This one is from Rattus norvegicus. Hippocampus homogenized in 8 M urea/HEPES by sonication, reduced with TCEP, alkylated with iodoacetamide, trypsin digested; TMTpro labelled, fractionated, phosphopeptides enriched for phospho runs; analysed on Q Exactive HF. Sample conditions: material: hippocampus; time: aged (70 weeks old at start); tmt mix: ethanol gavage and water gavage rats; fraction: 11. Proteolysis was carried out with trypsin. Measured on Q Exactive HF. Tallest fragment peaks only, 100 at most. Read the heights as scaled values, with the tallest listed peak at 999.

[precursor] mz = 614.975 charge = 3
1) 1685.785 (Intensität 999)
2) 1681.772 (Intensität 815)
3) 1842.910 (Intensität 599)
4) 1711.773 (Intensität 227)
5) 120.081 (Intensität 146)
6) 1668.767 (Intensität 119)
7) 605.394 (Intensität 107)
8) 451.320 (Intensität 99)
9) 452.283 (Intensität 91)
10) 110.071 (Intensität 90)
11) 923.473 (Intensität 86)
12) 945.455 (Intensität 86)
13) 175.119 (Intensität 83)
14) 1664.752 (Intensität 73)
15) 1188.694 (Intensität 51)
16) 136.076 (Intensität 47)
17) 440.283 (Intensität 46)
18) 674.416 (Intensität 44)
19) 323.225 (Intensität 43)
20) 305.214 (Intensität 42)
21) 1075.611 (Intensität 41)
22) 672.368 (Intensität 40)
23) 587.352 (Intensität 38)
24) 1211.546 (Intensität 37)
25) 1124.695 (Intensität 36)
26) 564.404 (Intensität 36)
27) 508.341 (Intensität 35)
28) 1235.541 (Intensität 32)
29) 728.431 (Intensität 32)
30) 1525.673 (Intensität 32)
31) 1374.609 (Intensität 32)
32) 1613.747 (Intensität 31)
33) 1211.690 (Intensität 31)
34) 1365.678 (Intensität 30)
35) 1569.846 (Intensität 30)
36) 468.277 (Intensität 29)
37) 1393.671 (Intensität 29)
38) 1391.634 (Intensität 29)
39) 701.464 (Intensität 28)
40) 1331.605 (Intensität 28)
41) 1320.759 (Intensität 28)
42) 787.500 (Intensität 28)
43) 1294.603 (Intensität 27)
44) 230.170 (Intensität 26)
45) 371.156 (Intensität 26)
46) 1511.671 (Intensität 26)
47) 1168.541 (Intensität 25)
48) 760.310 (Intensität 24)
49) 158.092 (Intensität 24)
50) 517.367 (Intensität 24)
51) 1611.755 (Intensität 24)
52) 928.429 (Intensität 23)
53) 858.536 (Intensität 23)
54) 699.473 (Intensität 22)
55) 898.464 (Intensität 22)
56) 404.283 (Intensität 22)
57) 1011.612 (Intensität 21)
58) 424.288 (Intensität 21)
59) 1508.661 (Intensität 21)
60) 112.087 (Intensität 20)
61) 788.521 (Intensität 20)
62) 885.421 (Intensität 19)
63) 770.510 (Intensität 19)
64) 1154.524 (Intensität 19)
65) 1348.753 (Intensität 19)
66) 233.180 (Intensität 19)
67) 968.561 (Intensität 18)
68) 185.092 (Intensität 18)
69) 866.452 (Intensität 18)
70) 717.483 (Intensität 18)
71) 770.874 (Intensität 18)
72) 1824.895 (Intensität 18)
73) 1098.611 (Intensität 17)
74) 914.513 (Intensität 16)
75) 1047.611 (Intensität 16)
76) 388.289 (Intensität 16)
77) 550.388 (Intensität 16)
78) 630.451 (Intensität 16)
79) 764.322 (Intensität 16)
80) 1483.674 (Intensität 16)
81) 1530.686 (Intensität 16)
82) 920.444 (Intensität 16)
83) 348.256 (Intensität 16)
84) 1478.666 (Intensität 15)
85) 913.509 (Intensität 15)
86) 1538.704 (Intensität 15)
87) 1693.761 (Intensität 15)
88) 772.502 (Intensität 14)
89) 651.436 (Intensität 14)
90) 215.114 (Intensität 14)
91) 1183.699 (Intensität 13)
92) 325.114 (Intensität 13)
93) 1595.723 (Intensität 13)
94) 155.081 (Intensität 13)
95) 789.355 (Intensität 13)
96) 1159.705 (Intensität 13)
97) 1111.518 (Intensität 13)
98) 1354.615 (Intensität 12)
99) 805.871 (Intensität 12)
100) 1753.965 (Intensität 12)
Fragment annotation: y1 at 175.119; y8 at 866.452; y9 at 923.473; y13 at 1391.634; b1 at 452.283; b3 at 672.368; b5 at 920.444; b9 at 1294.603; b10 at 1393.671; y1-NH3 at 158.092; y2-NH3 at 215.114; y11-NH3 at 1154.524; y12-NH3 at 1211.546; y13-NH3 at 1374.609; a1 at 424.288; a2 at 587.352; a10 at 1365.678; parent at 1842.910; imm R-NH3 at 112.087; imm F at 120.081; imm Y at 136.076; intact tag at 305.214
Peptide call: [+304.2071]-FYGPEGPYGVFAGR plus a sodium ion in place of a proton (+21.982 Da), site not determined, 75%